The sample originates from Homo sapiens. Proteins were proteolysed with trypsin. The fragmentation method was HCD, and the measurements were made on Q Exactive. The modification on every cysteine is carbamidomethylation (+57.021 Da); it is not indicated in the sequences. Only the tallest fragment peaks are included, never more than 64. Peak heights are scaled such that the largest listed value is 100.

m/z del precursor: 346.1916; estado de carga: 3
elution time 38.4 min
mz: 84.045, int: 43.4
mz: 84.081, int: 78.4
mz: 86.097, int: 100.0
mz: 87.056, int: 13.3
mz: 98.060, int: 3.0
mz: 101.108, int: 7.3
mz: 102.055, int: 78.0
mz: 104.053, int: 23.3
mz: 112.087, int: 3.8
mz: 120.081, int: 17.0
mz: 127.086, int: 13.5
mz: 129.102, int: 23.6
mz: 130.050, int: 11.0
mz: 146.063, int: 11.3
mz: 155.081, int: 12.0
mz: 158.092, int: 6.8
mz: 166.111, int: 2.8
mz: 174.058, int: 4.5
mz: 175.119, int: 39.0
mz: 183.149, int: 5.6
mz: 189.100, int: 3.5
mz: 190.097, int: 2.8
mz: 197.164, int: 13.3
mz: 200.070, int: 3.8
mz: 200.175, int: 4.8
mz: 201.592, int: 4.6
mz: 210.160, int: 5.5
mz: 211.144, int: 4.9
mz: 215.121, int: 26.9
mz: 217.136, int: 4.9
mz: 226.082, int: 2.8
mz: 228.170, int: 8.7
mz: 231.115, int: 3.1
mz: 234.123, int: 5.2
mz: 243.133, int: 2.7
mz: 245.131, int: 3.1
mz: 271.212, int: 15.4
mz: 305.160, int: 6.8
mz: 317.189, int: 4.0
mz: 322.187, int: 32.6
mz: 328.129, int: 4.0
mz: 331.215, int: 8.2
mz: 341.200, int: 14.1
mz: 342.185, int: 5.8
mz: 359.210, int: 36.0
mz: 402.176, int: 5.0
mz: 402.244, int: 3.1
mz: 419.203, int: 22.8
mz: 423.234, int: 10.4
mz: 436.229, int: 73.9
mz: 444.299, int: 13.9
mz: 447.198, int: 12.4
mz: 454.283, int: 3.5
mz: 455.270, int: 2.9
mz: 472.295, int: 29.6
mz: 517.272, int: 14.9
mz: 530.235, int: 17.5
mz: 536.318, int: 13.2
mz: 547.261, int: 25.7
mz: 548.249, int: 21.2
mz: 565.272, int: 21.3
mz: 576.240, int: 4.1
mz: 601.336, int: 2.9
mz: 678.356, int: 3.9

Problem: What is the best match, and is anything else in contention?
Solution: KVMLENFR
Assignment confidence: very strong, 99%
Competing matches: none

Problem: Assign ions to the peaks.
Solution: 175.119 = y1 | 322.187 = y2 | 436.229 = y3 | 565.272 = y4 | 678.356 = y5 | 228.170 = b2 | 359.210 = b3 | 472.295 = b4 | 601.336 = b5 | 158.092 = y1-NH3 | 305.160 = y2-NH3 | 419.203 = y3-NH3 | 547.261 = y4-H2O | 548.249 = y4-NH3 | 210.160 = b2-H2O | 211.144 = b2-NH3 | 341.200 = b3-H2O | 342.185 = b3-NH3 | 454.283 = b4-H2O | 455.270 = b4-NH3 | 101.108 = a1 | 200.175 = a2 | 331.215 = a3 | 444.299 = a4 | 217.136 = int(ML-CO) | 231.115 = int(VM) | 243.133 = int(LE) | 245.131 = int(ML) | 84.045 = Imm-E-H2O | 84.081 = Imm-K-NH3 | 86.097 = Imm-L/I | 87.056 = Imm-N | 102.055 = Imm-E | 104.053 = Imm-M | 112.087 = Imm-R-NH3 | 120.081 = Imm-F

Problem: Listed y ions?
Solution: y1, y2, y3, y4 and y5.

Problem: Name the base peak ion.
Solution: Peak at m/z 86.097, assigned Imm-L/I: the immonium ion of leucine or isoleucine.

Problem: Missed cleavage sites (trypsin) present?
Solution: Number missed: 1, directly after K1.